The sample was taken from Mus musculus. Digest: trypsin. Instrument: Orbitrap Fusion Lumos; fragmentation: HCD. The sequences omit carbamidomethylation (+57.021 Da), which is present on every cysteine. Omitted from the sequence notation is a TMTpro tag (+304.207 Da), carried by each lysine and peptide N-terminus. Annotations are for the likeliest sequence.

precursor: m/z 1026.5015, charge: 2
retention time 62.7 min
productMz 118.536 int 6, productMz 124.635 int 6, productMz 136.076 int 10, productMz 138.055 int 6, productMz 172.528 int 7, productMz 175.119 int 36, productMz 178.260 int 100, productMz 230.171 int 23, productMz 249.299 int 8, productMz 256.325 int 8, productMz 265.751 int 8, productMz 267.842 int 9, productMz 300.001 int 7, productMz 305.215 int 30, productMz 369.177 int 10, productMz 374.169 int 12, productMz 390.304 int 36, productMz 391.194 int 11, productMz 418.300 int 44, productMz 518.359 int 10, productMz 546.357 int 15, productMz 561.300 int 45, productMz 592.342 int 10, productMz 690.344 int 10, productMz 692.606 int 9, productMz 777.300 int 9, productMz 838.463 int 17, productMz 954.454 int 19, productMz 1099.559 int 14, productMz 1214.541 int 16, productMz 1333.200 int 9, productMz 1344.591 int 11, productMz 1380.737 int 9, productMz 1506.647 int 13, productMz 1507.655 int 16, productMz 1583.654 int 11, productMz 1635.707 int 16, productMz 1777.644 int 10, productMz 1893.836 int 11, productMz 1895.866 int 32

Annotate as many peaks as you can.
175.119 y1 +R, 391.194 y3 +SQ(+0.98), 561.300 y5 +GI, 690.344 y6 +E, 954.454 y8 +YT, 1214.541 y10 +ME, 1506.647 y12 +YE, 418.300 b1 +I, 546.357 b2 +Q, 838.463 b4 +YE, 374.169 y3-NH3, 390.304 a1, 518.359 a2, 136.076 Y immonium, 305.215 cleaved tag, 1507.655 y12 iso1

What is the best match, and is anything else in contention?
IQYEMEYTEGISQ(+0.98)R
Match probability: 98%

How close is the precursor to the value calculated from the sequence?
A theoretical m/z of 1026.4994 puts the error at +2.1 ppm.

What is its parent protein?
Mitochondrial fission factor (Mff, Q6PCP5), residues 7 to 20.

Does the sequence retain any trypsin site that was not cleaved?
Missed cleavages: none.

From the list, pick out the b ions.
b1, b2 and b4.